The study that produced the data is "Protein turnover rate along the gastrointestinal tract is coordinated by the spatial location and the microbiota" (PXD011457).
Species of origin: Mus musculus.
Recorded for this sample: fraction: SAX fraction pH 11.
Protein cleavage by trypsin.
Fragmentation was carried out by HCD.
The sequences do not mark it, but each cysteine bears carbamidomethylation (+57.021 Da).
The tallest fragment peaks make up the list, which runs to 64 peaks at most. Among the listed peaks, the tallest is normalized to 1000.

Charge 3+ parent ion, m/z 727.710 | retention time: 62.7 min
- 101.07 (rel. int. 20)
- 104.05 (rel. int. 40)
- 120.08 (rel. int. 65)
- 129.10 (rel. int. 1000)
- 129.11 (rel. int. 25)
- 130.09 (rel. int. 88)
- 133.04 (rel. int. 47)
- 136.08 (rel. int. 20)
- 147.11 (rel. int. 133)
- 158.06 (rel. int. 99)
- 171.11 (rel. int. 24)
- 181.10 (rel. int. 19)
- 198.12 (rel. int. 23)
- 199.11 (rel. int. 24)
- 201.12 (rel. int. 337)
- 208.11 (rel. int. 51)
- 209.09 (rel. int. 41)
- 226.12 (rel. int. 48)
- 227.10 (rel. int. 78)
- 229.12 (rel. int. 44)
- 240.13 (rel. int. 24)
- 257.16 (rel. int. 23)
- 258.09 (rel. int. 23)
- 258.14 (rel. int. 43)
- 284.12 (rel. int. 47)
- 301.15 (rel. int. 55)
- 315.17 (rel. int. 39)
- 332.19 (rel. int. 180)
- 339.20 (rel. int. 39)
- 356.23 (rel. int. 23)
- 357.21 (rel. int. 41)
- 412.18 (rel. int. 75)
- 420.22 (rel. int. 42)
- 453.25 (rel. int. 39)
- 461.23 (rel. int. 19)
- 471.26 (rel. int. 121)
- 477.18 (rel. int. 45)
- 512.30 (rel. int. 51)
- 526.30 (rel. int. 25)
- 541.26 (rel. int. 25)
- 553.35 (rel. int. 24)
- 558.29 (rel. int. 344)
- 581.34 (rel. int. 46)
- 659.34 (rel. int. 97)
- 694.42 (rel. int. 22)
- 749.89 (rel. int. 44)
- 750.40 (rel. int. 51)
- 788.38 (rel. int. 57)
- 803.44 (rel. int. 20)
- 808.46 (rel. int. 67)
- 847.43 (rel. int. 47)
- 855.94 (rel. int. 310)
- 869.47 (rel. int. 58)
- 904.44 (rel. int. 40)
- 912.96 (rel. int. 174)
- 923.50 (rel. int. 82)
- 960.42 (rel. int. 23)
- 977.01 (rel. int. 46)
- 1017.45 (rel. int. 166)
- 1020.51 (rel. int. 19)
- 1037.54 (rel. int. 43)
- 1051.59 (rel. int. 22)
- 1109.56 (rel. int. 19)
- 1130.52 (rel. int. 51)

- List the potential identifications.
  DLKNPDRVLIGGDETPEGQK (high)

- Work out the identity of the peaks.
  101.07 = Imm-Q | 129.10 = y1-H2O | 130.09 = y1-NH3 | 147.11 = y1 | 171.11 = internal IG | 181.10 = internal TP-H2O | 199.11 = internal TP | 201.12 = a2 | 209.09 = internal PE-H2O | 227.10 = internal PE | 229.12 = b2 | 257.16 = y2-H2O | 258.14 = y2-NH3 | 284.12 = internal PEG | 315.17 = y3-NH3 | 332.19 = y3 | 339.20 = b3-H2O | 356.23 = internal LKN | 357.21 = b3 | 412.18 = internal PEGQ | 420.22 = b7++ | 453.25 = b4-H2O | 461.23 = y4 | 471.26 = b4 | 526.30 = b9++ | 541.26 = y5-NH3 | 558.29 = y5 | 581.34 = internal PDRVL | 659.34 = y6 | 694.42 = internal PDRVLI | 749.89 = y14++ | 750.40 = y14++ M+1 | 788.38 = y7 | 847.43 = y16-NH3++ | 855.94 = y16++ | 904.44 = y17-NH3++ | 912.96 = y17++ | 960.42 = y9 | 977.01 = y18++ | 1017.45 = y10 | 1051.59 = b9 | 1130.52 = y11

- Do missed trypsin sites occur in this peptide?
  2: after K3 and R7.